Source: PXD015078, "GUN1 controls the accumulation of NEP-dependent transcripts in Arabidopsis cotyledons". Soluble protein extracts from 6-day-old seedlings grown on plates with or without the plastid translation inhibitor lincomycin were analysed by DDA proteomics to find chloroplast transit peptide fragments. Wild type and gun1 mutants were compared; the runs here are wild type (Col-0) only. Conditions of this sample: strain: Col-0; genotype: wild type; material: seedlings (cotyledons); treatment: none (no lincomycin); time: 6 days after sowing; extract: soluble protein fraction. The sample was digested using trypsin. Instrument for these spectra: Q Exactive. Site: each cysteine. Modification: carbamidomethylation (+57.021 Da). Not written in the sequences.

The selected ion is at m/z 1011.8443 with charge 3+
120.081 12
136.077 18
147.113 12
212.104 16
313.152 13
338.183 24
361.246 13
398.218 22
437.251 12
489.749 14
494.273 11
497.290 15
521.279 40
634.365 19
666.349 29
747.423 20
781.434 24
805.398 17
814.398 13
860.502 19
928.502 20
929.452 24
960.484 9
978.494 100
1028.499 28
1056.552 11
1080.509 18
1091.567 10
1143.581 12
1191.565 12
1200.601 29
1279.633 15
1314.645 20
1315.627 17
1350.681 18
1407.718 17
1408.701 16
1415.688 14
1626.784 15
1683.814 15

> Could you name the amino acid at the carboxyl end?
Lysine (K)

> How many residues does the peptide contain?
Residues: 29.

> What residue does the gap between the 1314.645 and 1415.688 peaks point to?
Peak-to-peak difference 101.043; matches threonine (T), residue mass 101.048.

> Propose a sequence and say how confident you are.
{"LSHVGPGVLSM[Oxidation]ANAGPNTNGSQFFICTIK": "99%"}

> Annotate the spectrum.
y4 = 521.279, y10 = 1200.601, y6 = 781.434, b3 = 338.183, b8 = 747.423, y7 = 928.502, y11 = 1314.645, y5 = 634.365, b9 = 860.502, b14 = 1350.681, y14-NH3 2+ = 805.398, b15 = 1407.718, y27-NH3 2+ = 1408.701, PN internal = 212.104, y14 = 1626.784, y15 = 1683.814, b13 = 1279.633, y12 = 1415.688, y3 = 361.246, PNT internal = 313.152, y9 = 1143.581, b24-H2O 2+ = 1191.565, b4 = 437.251, y1 = 147.113, imm F = 120.081, b5 = 494.273, y8 = 1056.552